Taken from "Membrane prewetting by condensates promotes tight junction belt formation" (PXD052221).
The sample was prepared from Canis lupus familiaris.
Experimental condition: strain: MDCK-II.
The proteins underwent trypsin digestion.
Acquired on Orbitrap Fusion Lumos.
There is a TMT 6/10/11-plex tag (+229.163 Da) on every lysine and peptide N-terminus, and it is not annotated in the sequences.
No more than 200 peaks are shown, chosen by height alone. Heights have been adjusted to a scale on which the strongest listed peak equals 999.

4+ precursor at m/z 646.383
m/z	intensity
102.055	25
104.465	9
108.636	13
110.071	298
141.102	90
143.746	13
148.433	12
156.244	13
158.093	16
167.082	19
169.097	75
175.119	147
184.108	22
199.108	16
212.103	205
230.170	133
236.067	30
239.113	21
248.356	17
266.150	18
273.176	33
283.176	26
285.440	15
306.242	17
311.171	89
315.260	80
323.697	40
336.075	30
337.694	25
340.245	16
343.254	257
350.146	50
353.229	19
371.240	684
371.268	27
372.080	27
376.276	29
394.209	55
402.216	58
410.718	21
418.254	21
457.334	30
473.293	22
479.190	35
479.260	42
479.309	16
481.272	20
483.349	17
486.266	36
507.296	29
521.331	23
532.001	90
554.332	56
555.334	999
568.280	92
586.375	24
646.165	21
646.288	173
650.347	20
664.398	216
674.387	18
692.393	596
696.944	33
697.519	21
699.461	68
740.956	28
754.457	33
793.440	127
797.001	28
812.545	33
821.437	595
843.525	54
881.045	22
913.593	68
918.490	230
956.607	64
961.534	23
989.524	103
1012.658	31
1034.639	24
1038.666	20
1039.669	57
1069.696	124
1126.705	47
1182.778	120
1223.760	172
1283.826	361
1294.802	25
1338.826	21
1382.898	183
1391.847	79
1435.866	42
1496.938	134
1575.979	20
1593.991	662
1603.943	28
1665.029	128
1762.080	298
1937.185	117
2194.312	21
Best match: IPDHEPAPNVTILLKDPVR
Confidence in the match: 99%
Modified residues: only the fixed ones
Chemical formula: C112[13C]8H198N28[15N]2O32
Theoretical neutral mass: 2581.4998 Da
Cleavages seen: 16 of 18
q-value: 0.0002
Neutral mass: 2581.503 Da
Residues whose order the peaks leave open: P2-D3, P17-V18
Assignments: [(555.334, "b3"), (371.240, "y3"), (1593.991, "y12"), (692.393, "b4"), (821.437, "b5"), (1283.826, "y9"), (110.071, "immonium H"), (1762.080, "y14"), (343.254, "b1"), (918.490, "b6"), (664.398, "a4"), (212.103, "int. PN"), (1382.898, "y10"), (175.119, "y1"), (1496.938, "y11"), (230.170, "intact tag"), (1665.029, "y13"), (793.440, "a5"), (1069.696, "y7"), (1182.778, "y8"), (989.524, "b7"), (532.001, "y12+++"), (141.102, "int. PA-CO"), (311.171, "int. PNV"), (315.260, "a1"), (169.097, "int. PA"), (699.461, "int. LLKD"), (956.607, "y6"), (402.216, "b5-H2O++"), (843.525, "y5"), (350.146, "int. PDH"), (479.260, "int. PAPNV"), (486.266, "y4"), (479.190, "int. PDHE"), (337.694, "b4-H2O++"), (102.055, "immonium E"), (586.375, "int. LKD"), (961.534, "a7"), (184.108, "int. PN-CO"), (473.293, "int. KD"), (697.519, "int. ILLK"), (650.347, "b10++"), (1575.979, "y12-H2O"), (353.229, "y3-H2O"), (674.387, "b4-H2O"), (266.150, "int. PAP"), (158.093, "y1-NH3")]